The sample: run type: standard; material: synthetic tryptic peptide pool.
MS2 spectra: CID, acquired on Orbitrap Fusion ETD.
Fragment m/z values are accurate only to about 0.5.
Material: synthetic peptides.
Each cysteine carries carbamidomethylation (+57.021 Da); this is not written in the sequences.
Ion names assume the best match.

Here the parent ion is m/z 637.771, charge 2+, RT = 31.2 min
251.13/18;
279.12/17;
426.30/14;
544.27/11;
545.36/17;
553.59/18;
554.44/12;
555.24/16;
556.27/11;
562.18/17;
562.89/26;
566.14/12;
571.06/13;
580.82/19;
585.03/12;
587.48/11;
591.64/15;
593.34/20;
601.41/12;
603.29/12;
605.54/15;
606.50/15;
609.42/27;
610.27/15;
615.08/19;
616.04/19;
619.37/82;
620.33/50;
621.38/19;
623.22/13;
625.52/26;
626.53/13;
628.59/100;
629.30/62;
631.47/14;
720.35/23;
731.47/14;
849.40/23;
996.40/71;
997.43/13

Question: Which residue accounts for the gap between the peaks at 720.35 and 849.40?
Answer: The residue mass of glutamate (E) is 129.04, which matches the gap of 129.05.

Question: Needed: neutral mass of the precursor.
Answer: Evaluating 2 × (m/z − 1.00728) gives 1273.527 Da.

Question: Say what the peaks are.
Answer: 619.37: y5, 720.35: y6, 849.40: y7, 996.40: y8, 279.12: b2, 426.30: b3, 555.24: b4, 251.13: a2, 628.59: precursor-H2O 2+, 997.43: y8 isotope

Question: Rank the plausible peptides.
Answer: MFFETNENKD, 99%

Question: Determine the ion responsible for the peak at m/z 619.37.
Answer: m/z 619.37 is identified as y5, representing the last 5 residues (NENKD), charge 1+.

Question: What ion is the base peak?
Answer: The annotation at m/z 628.59 is precursor-H2O 2+, which stands for the whole peptide after loss of water.